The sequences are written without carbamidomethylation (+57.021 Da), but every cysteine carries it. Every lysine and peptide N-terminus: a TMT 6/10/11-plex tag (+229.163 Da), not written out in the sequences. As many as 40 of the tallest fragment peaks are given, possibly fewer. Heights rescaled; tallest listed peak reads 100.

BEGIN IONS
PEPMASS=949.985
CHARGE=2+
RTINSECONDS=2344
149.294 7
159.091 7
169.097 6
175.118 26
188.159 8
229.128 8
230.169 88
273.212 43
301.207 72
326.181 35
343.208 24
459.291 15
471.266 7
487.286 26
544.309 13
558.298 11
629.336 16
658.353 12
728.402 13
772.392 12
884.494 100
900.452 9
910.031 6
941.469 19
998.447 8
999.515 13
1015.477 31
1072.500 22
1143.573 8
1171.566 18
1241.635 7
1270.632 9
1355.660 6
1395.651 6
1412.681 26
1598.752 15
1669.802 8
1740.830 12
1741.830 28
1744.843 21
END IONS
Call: AWGNNQDGVVASQPAR - 99%
Elemental formula: C78[13C]4H128N25[15N]O26
Monoisotopic mass: 1897.9598 Da
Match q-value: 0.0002
Taxon: Homo sapiens
Residues whose order the peaks leave open: P14-A15
Peak identities: [(159.09, "Imm-W"), (169.10, "internal-PA"), (175.12, "y1"), (229.13, "y2-17"), (230.17, "intact tag"), (273.21, "a1"), (301.21, "b1"), (326.18, "y3-17"), (343.21, "y3"), (459.29, "a2"), (471.27, "y4"), (487.29, "b2"), (544.31, "b3"), (558.30, "y5"), (629.34, "y6"), (658.35, "b4"), (728.40, "y7"), (772.39, "b5"), (884.49, "y9"), (900.45, "b6"), (941.47, "p-17^2"), (998.45, "b7-17"), (999.52, "y10"), (1015.48, "b7"), (1072.50, "b8"), (1143.57, "a9"), (1171.57, "b9"), (1270.63, "b10"), (1355.66, "y13"), (1395.65, "y14-17"), (1412.68, "y14"), (1598.75, "y15")]

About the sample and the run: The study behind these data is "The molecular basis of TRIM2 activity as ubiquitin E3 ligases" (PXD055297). Organisms in this study: Homo sapiens and Mus musculus. The sample: method: TMT isobaric labelling, high pH reversed-phase fractionation, nanoLC-MS/MS DDA; fraction: fraction 10. Protein digestion was performed with trypsin. Note that fragmentation was by HCD.